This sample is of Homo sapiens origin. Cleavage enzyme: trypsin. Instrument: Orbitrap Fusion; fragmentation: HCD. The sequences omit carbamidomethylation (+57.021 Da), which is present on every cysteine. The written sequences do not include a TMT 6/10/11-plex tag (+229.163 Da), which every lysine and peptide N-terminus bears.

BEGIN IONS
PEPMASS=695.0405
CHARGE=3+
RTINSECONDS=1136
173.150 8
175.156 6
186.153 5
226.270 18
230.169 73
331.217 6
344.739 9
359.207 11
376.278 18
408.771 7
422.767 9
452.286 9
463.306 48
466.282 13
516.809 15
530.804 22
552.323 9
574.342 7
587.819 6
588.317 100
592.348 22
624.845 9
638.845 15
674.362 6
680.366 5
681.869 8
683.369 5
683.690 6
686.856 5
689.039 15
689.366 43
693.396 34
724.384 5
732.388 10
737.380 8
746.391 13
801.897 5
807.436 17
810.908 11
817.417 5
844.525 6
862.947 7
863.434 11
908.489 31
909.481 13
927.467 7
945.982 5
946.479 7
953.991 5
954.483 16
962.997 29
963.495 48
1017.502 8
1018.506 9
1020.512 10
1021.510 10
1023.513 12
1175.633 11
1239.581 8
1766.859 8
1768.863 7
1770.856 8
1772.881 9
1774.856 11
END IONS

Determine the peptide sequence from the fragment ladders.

Since the precursor at m/z 695.0405 has charge 3+, its neutral mass is 2082.100 Da.

y series (read from the C-terminus; start 19.018, water plus a proton):
y1 376.278: +357.260 = K(+229.16)
y2 463.306: +87.028 = S
y3 592.348: +129.042 = E
y4 693.396: +101.048 = T
y5 807.436: +114.040 = N
y6 908.489: +101.053 = T
y7 1023.513: +115.024 = D
y9 1239.581: +216.068 = a gap that could be D + T, or E + S
Last y -> MH+ (whole peptide): 843.53 = an open gap

b series, N-terminal end first, starting from the mass of a proton (1.007):
b1 359.207: +358.200 = E with the terminal +229.16
b3 844.525: +485.318 = a gap that could be K(+229.16) + Q
b? 1175.633: +331.108 = an open gap

That gives E[485.318 Da][216.068 Da]DTNTESK; these steps do not settle the rest.

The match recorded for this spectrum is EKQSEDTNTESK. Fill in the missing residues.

K[TMT6plex]Q accounts for the 485.318 gap (calc. 485.316).
SE accounts for the 216.068 gap (calc. 216.075).
Its calculated mass is 2082.105 Da, and the precursor gives 2082.100.

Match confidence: 99%
Annotation: whole tag at 230.169, a1 at 331.217, b1 at 359.207, y1 at 376.278, b3²⁺ at 422.767, y2 at 463.306, b4²⁺ at 466.282, b5²⁺ at 530.804, y3-H2O at 574.342, b6²⁺ at 588.317, y3 at 592.348, b7²⁺ at 638.845, b8-H2O²⁺ at 686.856, parent-H2O³⁺ at 689.039, parent-NH3³⁺ at 689.366, y4 at 693.396, b9-H2O²⁺ at 737.380, b9²⁺ at 746.391, b10-H2O²⁺ at 801.897, y5 at 807.436, b10²⁺ at 810.908, b3 at 844.525, y11²⁺ at 862.947, y6 at 908.489, y7 at 1023.513, b6 at 1175.633, y9 at 1239.581